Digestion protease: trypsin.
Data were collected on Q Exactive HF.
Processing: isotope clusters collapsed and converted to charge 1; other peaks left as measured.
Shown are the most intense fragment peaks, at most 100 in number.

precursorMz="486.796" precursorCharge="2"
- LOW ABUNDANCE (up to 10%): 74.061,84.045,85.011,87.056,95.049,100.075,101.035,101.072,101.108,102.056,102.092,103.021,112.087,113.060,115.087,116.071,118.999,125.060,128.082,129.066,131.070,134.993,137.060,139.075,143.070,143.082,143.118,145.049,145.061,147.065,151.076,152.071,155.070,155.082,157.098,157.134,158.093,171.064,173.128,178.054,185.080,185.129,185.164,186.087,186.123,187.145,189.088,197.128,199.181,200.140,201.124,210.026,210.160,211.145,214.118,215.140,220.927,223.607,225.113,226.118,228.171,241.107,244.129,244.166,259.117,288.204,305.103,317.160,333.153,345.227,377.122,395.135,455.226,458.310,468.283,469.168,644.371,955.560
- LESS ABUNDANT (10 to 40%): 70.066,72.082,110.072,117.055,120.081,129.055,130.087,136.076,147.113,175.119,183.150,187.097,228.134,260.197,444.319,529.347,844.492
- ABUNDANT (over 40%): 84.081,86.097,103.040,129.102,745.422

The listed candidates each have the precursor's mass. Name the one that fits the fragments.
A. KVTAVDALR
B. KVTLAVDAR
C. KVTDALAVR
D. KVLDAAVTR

The answer is KVTDALAVR, option C. Counting the matched b and y ions gives 6 for A, 5 for B, 8 for C and 4 for D.

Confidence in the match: 99%
Ion assignments: 72.082 (imm. V); 74.061 (imm. T); 84.081 (imm. K-NH3); 86.097 (imm. L/I); 101.108 (a1); 112.087 (imm. R-NH3); 158.093 (y1-NH3); 175.119 (y1); 210.160 (b2-H2O); 211.145 (b2-NH3); 228.171 (b2); 345.227 (y3); 458.310 (y4); 529.347 (y5); 644.371 (y6); 745.422 (y7); 844.492 (y8)